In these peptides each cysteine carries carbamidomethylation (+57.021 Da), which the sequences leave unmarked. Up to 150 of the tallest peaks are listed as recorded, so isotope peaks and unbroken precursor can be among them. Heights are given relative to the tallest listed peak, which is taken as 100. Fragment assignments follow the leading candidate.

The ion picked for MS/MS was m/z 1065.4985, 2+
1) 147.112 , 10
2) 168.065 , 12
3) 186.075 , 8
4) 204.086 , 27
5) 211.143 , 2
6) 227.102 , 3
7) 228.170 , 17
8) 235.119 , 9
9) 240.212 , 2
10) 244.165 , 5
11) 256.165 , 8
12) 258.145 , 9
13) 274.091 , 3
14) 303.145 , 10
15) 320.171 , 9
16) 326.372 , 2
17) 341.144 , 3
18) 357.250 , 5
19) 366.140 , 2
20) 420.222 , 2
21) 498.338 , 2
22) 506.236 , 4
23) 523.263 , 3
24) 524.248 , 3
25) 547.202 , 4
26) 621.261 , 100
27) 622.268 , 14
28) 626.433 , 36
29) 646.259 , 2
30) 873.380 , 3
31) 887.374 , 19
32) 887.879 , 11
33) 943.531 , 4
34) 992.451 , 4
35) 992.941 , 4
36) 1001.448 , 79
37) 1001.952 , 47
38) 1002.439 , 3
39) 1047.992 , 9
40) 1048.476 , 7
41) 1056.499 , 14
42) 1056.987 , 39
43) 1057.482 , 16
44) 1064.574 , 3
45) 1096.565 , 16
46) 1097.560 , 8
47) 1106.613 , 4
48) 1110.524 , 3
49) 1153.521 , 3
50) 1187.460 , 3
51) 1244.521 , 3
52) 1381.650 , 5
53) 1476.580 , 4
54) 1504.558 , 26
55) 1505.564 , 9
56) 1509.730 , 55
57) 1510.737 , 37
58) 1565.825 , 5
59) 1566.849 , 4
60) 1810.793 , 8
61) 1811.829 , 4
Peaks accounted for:
| m/z | ion |
|---|---|
| 147.11 | y1 |
| 211.14 | internal-PL |
| 303.15 | b2-NH3 |
| 320.17 | b2 |
| 357.25 | y3 |
| 506.24 | b4 |
| 621.26 | b5 |
| 622.27 | b5 isotope |
| 626.43 | y5 |
| 887.37 | b14++ |
| 887.88 | b14++ isotope |
| 943.53 | y8 |
| 992.45 | b16++ |
| 1056.50 | precursor-H2O++ |
| 1056.99 | precursor-NH3++ |
| 1057.48 | precursor-NH3++ isotope |
| 1106.61 | y9 |
| 1187.46 | b9 |
| 1504.56 | b12 |
| 1505.56 | b12 isotope |
| 1509.73 | y12 |
| 1510.74 | y12 isotope |
| 1810.79 | y15 |
Putative peptide: YRGEDGCWYGMEIRPLK (99%)
PTMs: only the fixed ones; Chemical formula: C94H140N26O27S2; Monoisotopic mass: 2128.9823 Da; Precursor error: +0.1 ppm; Explained intensity: 57%; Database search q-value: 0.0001; Observed mass: 2128.982 Da

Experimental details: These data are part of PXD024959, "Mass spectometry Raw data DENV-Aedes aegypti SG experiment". Species in the dataset: Aedes aegypti and Dengue virus. The digest was prepared with trypsin.